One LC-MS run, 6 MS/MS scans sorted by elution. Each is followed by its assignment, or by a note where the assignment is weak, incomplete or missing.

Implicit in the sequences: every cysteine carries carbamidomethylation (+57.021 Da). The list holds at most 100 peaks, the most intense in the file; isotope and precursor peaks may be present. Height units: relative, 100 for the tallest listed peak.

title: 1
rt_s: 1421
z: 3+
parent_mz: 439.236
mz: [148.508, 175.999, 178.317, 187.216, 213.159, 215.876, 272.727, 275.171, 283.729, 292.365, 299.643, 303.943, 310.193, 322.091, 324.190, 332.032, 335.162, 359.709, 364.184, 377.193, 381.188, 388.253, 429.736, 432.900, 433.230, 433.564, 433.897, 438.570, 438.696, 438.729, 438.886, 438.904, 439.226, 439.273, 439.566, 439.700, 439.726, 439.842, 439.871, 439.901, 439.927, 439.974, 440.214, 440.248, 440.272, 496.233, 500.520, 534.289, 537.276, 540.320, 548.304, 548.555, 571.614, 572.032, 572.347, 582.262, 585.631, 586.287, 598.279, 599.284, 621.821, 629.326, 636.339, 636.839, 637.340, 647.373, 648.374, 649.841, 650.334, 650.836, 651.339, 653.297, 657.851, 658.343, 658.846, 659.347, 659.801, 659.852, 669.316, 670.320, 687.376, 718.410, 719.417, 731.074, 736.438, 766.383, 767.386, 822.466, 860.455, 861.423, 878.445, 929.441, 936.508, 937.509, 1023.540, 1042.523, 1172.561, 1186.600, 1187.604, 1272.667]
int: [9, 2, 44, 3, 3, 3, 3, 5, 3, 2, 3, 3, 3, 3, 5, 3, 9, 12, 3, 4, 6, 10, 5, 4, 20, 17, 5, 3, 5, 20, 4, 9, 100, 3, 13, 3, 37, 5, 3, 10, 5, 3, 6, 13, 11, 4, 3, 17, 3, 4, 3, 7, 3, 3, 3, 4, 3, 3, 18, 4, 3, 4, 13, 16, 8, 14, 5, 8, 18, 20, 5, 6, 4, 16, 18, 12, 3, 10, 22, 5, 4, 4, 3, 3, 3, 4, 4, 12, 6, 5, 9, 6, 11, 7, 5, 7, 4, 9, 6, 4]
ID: KEIYIASNSYK
How sure: uncertain, 50%
Other contenders: KELYIASNSYK [uncertain, 50%]
Leucine and isoleucine cannot be told apart here.
Assigned peaks, assuming the first:
  275.171 c2
  299.643 y5++
  324.190 b5++
  335.162 y6++
  359.709 b6++
  381.188 z3
  388.253 c3
  433.230 prec-H2O+++
  433.564 prec-H2O+++ M+1
  433.897 prec-H2O+++ M+2
  534.289 b4
  582.262 z5
  586.287 z10++
  598.279 y5
  599.284 y5 M+1
  658.343 prec++
  658.846 prec++ M+1
  659.347 prec++ M+2
  659.852 prec++ M+3
  669.316 y6
  670.320 y6 M+1
  718.410 b6
  719.417 b6 M+1
  766.383 z7
  767.386 z7+H
  822.466 c7
  929.441 z8
  936.508 c8
  937.509 c8 M+1
  1023.540 c9
  1042.523 z9
  1186.600 c10
  1187.604 c10 M+1

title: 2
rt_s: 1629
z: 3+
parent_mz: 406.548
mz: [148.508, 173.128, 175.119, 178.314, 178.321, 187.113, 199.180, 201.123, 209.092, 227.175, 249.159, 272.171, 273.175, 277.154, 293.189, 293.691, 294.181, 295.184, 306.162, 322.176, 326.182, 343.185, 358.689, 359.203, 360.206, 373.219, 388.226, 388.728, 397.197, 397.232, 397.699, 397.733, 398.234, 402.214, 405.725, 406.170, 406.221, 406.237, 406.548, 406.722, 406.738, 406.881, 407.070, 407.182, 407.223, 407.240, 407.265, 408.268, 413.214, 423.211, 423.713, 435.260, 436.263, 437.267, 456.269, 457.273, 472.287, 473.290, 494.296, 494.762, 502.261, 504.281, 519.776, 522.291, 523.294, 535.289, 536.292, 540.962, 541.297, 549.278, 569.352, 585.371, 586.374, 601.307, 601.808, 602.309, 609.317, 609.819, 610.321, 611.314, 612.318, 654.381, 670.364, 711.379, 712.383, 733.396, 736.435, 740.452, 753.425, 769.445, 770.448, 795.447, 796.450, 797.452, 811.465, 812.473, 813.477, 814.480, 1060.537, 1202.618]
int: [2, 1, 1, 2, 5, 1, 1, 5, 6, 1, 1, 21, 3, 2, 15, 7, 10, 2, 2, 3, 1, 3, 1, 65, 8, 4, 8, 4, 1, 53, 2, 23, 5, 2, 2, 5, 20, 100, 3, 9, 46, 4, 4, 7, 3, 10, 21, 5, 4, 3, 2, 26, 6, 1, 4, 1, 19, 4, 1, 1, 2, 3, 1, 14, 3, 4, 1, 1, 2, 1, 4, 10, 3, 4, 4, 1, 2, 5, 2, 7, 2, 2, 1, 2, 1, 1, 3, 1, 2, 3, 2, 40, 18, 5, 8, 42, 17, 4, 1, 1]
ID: YRPDLAEPTR
How sure: probable, 90%
Other contenders: -
Modified residues: none
Assigned peaks:
  175.119 y1
  187.113 y3++
  358.689 b6++
  373.219 y3
  406.548 prec+++
  406.881 prec+++ M+1
  423.211 b7++
  423.713 b7++ M+1
  502.261 y4
  519.776 z9++
  549.278 c4
  609.317 prec++
  670.364 z6
  733.396 c6
  1060.537 c9

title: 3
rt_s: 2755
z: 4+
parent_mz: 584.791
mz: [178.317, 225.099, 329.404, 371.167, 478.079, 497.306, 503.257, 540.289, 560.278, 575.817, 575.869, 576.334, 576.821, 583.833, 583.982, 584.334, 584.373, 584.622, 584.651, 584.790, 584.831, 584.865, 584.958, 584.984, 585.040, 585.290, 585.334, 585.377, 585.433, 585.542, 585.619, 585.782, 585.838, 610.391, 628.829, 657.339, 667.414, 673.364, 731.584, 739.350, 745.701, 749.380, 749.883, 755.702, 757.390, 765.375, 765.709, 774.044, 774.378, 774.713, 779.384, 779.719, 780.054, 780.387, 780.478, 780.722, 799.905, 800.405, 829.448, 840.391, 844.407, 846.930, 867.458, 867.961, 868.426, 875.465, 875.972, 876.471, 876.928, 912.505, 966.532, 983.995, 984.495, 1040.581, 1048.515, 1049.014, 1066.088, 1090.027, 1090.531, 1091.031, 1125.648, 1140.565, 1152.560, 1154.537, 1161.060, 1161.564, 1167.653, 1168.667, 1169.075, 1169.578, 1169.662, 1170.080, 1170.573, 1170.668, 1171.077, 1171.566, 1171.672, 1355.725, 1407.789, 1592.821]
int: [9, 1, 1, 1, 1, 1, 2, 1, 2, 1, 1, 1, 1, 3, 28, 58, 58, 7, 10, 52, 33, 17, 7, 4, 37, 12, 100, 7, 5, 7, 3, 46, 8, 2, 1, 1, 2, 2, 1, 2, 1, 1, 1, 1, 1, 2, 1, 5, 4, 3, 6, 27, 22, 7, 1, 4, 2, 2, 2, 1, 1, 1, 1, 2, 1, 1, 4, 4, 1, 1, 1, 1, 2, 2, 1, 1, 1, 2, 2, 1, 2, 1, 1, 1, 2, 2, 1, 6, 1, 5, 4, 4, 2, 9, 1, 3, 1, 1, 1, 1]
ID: SHERPDTSPGYAVLAHQVSER
How sure: probable, 90%
Other contenders: -
Modified residues: none
Assigned peaks:
  225.099 b2
  371.167 c3
  584.790 prec++++
  628.829 z11++
  657.339 z12++
  739.350 c6
  749.380 z14++
  749.883 z14++ M+1
  757.390 y14++
  779.384 prec+++
  799.905 c15++
  800.405 c15++ M+1
  840.391 c7
  868.426 c16++
  983.995 z18++
  984.495 z18++ M+1
  1048.515 z19++
  1049.014 z19++ M+1
  1090.027 c20++
  1090.531 c20++ M+1
  1091.031 c20++ M+2
Further peaks fit a co-eluting peptide: GAIVGVIGGNGAGK/2 at m/z 585.34, with b6 497.306, y6 503.257, y7 560.278, b7 610.391, b8 667.414, y8 673.364, y10 829.448, b12 966.532

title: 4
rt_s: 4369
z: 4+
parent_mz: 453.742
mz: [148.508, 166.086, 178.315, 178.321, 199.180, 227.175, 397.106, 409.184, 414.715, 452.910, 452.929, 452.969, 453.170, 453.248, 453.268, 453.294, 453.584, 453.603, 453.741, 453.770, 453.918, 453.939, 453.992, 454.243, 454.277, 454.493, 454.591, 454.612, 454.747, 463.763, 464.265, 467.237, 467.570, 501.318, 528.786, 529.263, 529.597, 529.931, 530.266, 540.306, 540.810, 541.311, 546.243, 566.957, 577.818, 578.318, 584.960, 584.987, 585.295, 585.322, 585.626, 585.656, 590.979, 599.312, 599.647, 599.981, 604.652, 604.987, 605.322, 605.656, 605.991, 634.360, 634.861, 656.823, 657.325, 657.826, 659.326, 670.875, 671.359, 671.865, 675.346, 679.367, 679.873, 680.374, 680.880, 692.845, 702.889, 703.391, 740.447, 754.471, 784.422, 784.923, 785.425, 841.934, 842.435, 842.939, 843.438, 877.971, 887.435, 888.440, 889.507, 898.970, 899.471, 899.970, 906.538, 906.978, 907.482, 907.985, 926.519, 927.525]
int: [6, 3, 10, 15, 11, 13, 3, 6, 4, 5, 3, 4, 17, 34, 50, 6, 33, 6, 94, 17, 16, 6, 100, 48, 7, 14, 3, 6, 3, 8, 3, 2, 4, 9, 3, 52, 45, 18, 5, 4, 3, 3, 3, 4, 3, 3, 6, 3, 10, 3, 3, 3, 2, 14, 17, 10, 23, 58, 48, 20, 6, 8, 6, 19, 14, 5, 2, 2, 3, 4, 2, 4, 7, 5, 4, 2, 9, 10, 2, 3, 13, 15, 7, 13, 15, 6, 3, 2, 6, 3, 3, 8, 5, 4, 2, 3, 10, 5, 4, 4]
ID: LLWARPDGEVLHYDK
How sure: secure, 99%
Other contenders: -
Modified residues: none
Assigned peaks:
  199.180 a2
  227.175 b2
  409.184 z3
  453.741 prec++++
  463.763 c8++
  464.265 c8++ M+1
  467.237 y12+++
  467.570 y12+++ M+1
  501.318 c4
  529.263 y13+++
  529.597 y13+++ M+1
  529.931 y13+++ M+2
  530.266 y13+++ M+3
  546.243 z4
  566.957 y14+++
  577.818 c10++
  578.318 c10++ M+1
  604.652 prec+++
  634.360 c11++
  634.861 c11++ M+1
  656.823 z11++
  657.325 z11++ M+1
  657.826 z11++ M+2
  659.326 z5
  675.346 y5
  702.889 c12++
  703.391 c12++ M+1
  754.471 c6
  784.422 c13++
  784.923 c13++ M+1
  785.425 c13++ M+2
  841.934 c14++
  842.435 c14++ M+1
  842.939 c14++ M+2
  843.438 c14++ M+3
  888.440 z7+H
  926.519 c8
  927.525 c8 M+1

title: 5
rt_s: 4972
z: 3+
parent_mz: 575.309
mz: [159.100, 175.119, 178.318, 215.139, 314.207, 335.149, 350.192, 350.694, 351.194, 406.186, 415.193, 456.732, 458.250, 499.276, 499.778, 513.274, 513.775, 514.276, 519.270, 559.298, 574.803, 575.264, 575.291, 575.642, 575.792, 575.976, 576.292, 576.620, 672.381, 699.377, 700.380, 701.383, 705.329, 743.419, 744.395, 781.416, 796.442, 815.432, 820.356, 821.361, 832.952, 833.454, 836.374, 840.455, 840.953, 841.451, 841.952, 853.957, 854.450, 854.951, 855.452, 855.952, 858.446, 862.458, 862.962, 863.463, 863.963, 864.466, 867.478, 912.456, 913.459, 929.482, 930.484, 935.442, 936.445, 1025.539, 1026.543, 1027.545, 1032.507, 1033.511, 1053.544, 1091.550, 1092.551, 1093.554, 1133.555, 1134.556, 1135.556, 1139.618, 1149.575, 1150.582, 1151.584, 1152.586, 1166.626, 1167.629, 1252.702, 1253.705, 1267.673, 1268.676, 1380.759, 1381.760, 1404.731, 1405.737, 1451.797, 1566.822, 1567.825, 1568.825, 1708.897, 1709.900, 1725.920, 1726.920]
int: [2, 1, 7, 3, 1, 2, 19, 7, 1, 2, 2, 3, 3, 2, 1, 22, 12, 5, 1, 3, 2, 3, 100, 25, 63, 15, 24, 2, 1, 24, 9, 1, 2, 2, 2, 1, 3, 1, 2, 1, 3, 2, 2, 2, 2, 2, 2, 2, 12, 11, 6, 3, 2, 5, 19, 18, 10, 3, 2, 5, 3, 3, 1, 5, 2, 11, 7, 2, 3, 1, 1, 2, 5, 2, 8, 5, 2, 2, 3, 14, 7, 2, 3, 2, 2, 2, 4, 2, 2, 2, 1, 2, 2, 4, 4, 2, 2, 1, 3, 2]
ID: FVGHTLADAIPLQADR
How sure: secure, 99%
Other contenders: -
Modified residues: none
Assigned peaks:
  159.100 z1
  175.119 y1
  350.192 y6++
  350.694 y6++ M+1
  351.194 y6++ M+2
  456.732 b9++
  458.250 c4
  513.274 b10++
  513.775 b10++ M+1
  514.276 b10++ M+2
  559.298 c5
  672.381 c6
  699.377 y6
  700.380 y6 M+1
  701.383 y6 M+2
  743.419 c7
  796.442 z7
  862.458 prec++
  867.478 z8
  912.456 b9
  913.459 b9 M+1
  929.482 c9
  930.484 c9 M+1
  1025.539 b10
  1026.543 b10 M+1
  1027.545 b10 M+2
  1053.544 z10
  1139.618 c11
  1166.626 z11
  1167.629 z11+H
  1252.702 c12
  1253.705 c12 M+1
  1267.673 z12
  1268.676 z12+H
  1380.759 c13
  1381.760 c13 M+1
  1404.731 z13
  1405.737 z13+H
  1451.797 c14
  1566.822 c15
  1567.825 c15 M+1
  1568.825 c15 M+2
Further peaks fit a co-eluting peptide: TIVDAMLACR/2 at m/z 575.29, with b2 215.139, b3 314.207, y2 335.149, y3 406.186, y4 519.270, b7 744.395, b8 815.432, y7 836.374, y8 935.442

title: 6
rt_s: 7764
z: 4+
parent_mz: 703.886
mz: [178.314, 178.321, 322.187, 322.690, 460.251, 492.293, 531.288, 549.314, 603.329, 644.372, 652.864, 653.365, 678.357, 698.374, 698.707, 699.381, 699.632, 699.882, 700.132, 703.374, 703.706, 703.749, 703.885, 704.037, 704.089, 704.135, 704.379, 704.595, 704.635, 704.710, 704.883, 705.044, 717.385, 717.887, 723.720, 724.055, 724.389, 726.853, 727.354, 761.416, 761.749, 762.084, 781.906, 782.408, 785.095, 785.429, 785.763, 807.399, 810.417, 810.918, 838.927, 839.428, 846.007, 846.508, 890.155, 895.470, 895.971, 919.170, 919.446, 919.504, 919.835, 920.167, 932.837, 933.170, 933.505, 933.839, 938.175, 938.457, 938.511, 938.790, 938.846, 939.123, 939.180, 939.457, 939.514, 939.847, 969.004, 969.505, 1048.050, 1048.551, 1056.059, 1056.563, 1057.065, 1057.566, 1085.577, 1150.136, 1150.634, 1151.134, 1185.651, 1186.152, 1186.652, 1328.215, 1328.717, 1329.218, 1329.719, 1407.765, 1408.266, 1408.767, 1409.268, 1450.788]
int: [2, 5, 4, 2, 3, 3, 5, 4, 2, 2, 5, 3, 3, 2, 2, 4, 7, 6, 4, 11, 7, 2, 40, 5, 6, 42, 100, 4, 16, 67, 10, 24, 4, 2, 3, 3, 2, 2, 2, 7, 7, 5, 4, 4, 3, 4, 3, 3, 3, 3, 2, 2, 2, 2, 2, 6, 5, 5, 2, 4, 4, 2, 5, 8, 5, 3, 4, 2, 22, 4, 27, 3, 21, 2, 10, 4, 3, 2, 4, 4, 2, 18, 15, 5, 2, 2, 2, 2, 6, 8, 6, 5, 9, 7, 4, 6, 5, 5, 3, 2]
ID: ELPCVTPDGHRVPLLVNTGLLADVAR
How sure: probable, 90%
Other contenders: -
Modified residues: only the fixed ones
Assigned peaks:
  460.251 y4
  531.288 y5
  644.372 y6
  699.381 prec-H2O++++
  699.632 prec-NH3++++
  699.882 prec-NH3++++ M+1
  700.132 prec-NH3++++ M+2
  703.885 prec++++
  704.135 prec++++ M+1
  723.720 b20+++
  724.055 b20+++ M+1
  724.389 b20+++ M+2
  761.416 b21+++
  761.749 b21+++ M+1
  762.084 b21+++ M+2
  785.095 b22+++
  785.429 b22+++ M+1
  785.763 b22+++ M+2
  846.007 z16++
  846.508 z16++ M+1
  938.175 prec+++
  1150.136 c21++
  1150.634 c21++ M+1
  1151.134 c21++ M+2
  1185.651 c22++
  1186.152 c22++ M+1
  1186.652 c22++ M+2
  1328.215 c25++
  1328.717 c25++ M+1
  1329.218 c25++ M+2
  1329.719 c25++ M+3
Further peaks fit a co-eluting peptide: VVHSADLIALDAVEEGGIFR/3 at m/z 704.38, with y2 322.187, y4 492.293, y5 549.314, y6 678.357, y7 807.399

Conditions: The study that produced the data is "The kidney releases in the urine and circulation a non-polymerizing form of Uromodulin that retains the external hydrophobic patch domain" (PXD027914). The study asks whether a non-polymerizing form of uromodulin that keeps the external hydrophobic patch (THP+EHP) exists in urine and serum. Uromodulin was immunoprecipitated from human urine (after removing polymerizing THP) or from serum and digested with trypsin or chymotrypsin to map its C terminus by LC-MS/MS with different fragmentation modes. Conditions of this sample: organism: Homo sapiens; method: Orbitrap Fusion Lumos, trypsin digest, EThcD. Digestion: trypsin. Tandem mass spectra were obtained by EThcD.